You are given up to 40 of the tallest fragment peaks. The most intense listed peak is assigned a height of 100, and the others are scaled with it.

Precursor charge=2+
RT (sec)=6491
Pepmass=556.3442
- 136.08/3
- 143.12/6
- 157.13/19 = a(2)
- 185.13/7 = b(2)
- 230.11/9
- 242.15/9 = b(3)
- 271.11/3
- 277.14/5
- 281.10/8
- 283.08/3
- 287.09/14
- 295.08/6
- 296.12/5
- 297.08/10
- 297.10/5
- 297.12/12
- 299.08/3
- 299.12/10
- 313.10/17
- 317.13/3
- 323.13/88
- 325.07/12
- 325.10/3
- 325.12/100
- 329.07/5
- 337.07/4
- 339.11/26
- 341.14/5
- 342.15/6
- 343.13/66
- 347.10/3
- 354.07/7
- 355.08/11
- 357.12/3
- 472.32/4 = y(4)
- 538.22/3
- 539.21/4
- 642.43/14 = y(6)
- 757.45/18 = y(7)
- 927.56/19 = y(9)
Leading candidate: ALGIDGLLALR
Estimated confidence: 99%
Chemical formula: C50H90N14O14; Precursor error: -2.0 ppm; Bonds covered: 5 of 10; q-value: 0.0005; From protein: tRNA (guanosine(18)-2'-O)-methyltransferase TARBP1 (TARBP1, Q13395); Taxon: Homo sapiens; Neutral mass: 1110.674 Da; Order taken from the database: A1-L2, G6-L7, L8-R11

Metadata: Species sampled: Homo sapiens. Experimental condition: strain: hTERT ipn02.3 2lambda Schwann cell line; material: cultured Schwann cells; genotype: NF2 knockout; clone: NF2 knockout clone 3; medium: DMEM with 10% fetal bovine serum; extract: multiplexed kinase inhibitor bead (MIB) enrichment. Enzyme: trypsin. MS/MS on Q Exactive HF, fragmentation by HCD.